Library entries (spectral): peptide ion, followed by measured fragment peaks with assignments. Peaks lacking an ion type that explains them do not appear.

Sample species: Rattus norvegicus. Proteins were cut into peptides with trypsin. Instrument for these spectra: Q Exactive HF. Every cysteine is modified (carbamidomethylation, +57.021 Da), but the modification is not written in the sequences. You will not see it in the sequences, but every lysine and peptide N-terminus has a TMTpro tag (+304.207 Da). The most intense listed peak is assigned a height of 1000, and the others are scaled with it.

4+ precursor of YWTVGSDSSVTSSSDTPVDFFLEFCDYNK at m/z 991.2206
```text
1997.953 <107> y13
1964.910 <103> b16
1539.750 <212> y9
1487.737 <217> b11
1469.731 <141> b11-H2O
1392.681 <373> y8
1386.689 <208> b10
1368.678 <341> b10-H2O
1287.621 <214> b9
1279.597 <557> y7
1269.610 <337> b9-H2O
1261.579 <162> y7-H2O
1200.588 <280> b8
1182.577 <187> b8-H2O
1150.554 <892> y6
1133.526 <112> y6-NH3
1113.556 <409> b7
1095.545 <138> b7-H2O
1003.485 <1000> y5
998.529 <207> b6
986.460 <145> y5-NH3
980.517 <134> b6-H2O
911.497 <361> b5
854.475 <785> b4
843.455 <754> y4
836.464 <270> b4-H2O
826.481 <124> a4
755.406 <950> b3
737.396 <358> b3-H2O
728.428 <768> y3
719.378 <117> PVDFFL internal
654.358 <806> b2
626.359 <142> a2
606.293 <209> PVDFF internal
565.364 <975> y2
459.224 <201> PVDF internal
451.320 <790> y1
440.283 <545> a1
423.135 <117> FCD internal
410.171 <119> DFF internal
359.156 <128> VGSD internal
312.156 <615> PVD internal
305.215 <202> cleaved tag
276.065 <123> CD internal
201.124 <123> TV internal
173.129 <110> TV-CO internal
159.092 <198> immonium W
136.076 <110> immonium Y
120.081 <716> immonium F
```
How sure: 99%

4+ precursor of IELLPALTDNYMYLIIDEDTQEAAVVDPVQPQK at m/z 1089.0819
```text
1955.051 <26> b14
1841.968 <55> b13
1824.946 <30> b13-NH3
1678.905 <96> b12
1661.886 <31> b12-NH3
1547.867 <1000> b11
1530.850 <33> b11-NH3
1519.875 <37> a11
1384.805 <145> b10
1366.789 <26> b10-H2O
1313.783 <46> y9
1270.760 <41> b9
1214.709 <100> y8
1155.731 <42> b8
1137.720 <29> b8-H2O
1115.641 <162> y7
1054.685 <234> b7
1000.613 <335> y6
983.586 <36> y6-NH3
941.600 <231> b6
870.562 <39> b5
804.491 <89> y4
787.464 <78> y4-NH3
786.480 <78> y4-H2O
773.510 <706> b4
676.432 <826> y3
660.426 <139> b3
612.300 <53> PALTDN internal
547.342 <36> b2
498.256 <31> PALTD internal
451.321 <179> y1
440.214 <32> DPVQ internal
418.299 <63> b1
331.125 <31> TDN internal
325.188 <89> PVQ internal
312.156 <34> VDP internal
197.129 <38> PV internal
169.134 <41> PV-CO internal
136.076 <66> immonium Y
```
How sure: 99%

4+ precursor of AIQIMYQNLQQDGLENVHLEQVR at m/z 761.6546
```text
2003.003 <87> y17-NH3
1647.811 <273> y14-NH3
1536.778 <164> y13
1519.757 <232> y13-NH3
1408.720 <273> y12
1379.772 <69> b9
1293.693 <336> y11
1236.672 <61> y10
1123.587 <248> y9
1024.584 <130> b6
994.545 <238> y8
880.502 <121> y7
861.521 <497> b5
781.432 <564> y6
730.479 <878> b4
702.484 <66> a4
644.373 <223> y5
617.395 <1000> b3
531.289 <137> y4
489.336 <290> b2
402.246 <70> y3
376.252 <185> b1
305.215 <64> cleaved tag
292.132 <124> YQ internal
175.119 <85> y1
136.076 <375> immonium Y
110.071 <65> immonium H
```
How sure: 99%

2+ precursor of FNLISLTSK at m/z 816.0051
```text
1631.004 <1000> precursor
1179.729 <85> y8
1093.660 <90> b7
1075.652 <28> b7-H2O
1065.684 <62> y7
992.612 <43> b6
974.601 <49> b6-H2O
964.615 <25> a6
953.604 <82> y6 M+1
952.601 <76> y6
879.527 <223> b5
862.519 <36> b5-H2O M+1
861.517 <35> b5-H2O
839.517 <440> y5
821.507 <29> y5-H2O
807.499 <48> precursor-NH3^2+
792.495 <384> b4
764.500 <71> a4
752.485 <125> y4
679.411 <424> b3
651.416 <159> a3
639.400 <233> y3
566.326 <262> b2
538.355 <149> y2
452.283 <176> b1
451.320 <178> y1
424.288 <81> a1
305.215 <132> cleaved tag
120.081 <128> immonium F
```
How sure: 99%

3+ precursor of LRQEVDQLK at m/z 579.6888
```text
1737.052 <1000> precursor
1286.738 <125> b8
1258.745 <133> a8
1173.656 <229> b7
1145.660 <40> a7
1045.597 <690> b6
1028.573 <44> b6-NH3
831.502 <96> b4
814.475 <121> b4-NH3
807.490 <62> y4
803.509 <38> a4
692.463 <137> y3
685.432 <69> b3-NH3
675.436 <64> y3-NH3
564.404 <109> y2
557.374 <41> b2-NH3
451.320 <229> y1
418.299 <53> b1
305.215 <84> cleaved tag
```
How sure: 99%